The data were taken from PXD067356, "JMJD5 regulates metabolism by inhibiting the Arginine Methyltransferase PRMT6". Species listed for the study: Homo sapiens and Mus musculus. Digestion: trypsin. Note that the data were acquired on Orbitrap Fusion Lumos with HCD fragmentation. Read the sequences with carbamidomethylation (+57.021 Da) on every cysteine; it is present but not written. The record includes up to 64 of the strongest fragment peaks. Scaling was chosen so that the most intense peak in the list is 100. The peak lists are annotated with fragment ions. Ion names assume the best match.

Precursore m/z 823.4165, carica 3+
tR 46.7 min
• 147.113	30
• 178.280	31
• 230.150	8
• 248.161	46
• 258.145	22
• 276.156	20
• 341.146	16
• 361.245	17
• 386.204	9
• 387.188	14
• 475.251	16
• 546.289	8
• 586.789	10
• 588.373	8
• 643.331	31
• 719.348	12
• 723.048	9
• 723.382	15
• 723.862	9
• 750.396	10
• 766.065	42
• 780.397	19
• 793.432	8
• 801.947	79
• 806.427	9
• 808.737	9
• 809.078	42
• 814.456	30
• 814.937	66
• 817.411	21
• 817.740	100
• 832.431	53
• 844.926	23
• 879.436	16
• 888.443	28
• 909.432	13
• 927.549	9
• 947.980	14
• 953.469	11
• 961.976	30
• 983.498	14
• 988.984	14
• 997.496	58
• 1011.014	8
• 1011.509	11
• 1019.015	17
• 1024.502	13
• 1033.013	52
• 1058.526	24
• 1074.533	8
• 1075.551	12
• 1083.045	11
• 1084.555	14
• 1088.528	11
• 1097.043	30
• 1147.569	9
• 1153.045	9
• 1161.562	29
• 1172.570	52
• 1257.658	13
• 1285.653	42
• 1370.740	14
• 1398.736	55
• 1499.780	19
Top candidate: no reliable match
Precursor neutral mass: 2467.228 Da